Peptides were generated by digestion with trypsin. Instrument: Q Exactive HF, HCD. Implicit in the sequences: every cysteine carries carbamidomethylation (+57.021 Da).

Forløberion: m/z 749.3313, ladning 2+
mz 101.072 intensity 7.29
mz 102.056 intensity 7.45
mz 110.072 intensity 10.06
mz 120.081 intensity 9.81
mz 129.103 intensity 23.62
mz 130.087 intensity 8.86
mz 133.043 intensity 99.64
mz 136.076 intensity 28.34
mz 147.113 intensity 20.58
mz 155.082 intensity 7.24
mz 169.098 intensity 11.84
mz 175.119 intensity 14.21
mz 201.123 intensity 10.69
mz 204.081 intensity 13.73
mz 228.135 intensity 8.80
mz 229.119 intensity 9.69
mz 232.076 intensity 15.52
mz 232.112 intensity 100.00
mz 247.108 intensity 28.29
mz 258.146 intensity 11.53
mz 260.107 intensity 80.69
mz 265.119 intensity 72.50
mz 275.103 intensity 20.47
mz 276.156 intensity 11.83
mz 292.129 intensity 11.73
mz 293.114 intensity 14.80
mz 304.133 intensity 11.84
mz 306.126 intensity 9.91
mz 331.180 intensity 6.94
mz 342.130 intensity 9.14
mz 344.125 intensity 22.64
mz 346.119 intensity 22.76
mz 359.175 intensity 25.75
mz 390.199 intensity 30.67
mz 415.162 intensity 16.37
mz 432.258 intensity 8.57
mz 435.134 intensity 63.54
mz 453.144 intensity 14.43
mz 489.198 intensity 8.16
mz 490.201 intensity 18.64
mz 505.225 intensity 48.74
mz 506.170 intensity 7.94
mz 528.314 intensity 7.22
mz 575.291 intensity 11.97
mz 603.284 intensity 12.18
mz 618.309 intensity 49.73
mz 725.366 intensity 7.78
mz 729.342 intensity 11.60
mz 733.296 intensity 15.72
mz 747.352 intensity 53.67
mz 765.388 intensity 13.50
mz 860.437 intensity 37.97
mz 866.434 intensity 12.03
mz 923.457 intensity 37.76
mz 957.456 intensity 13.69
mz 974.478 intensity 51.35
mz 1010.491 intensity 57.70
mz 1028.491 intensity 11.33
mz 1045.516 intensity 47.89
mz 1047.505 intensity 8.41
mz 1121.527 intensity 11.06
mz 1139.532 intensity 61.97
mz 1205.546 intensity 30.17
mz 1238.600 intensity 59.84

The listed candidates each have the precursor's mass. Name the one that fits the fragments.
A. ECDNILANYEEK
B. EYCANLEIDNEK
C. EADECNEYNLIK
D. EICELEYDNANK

Pick B, EYCANLEIDNEK. Compare the matched b and y ions: 3 for A, 12 for B, 1 for C and 1 for D.

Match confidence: high
Fragment matches: 147.113 y1+, 276.156 y2+, 390.199 y3+, 505.225 y4+, 618.309 y5+, 747.352 y6+, 860.437 y7+, 974.478 y8+, 1045.516 y9+, 1205.546 y10+, 293.114 b2+, 453.144 b3+, 129.103 y1-H2O+, 130.087 y1-NH3+, 258.146 y2-H2O+, 729.342 y6-H2O+, 957.456 y8-NH3+, 1028.491 y9-NH3+, 275.103 b2-H2O+, 435.134 b3-H2O+, 506.170 b4-H2O+, 733.296 b6-H2O+, 102.056 a1+, 265.119 a2+, 201.123 ID-CO internal, 204.081 CA-CO internal, 228.135 NL internal, 229.119 ID internal, 232.076 CA internal, 346.119 CAN internal, 133.043 immonium C(cam), 136.076 immonium Y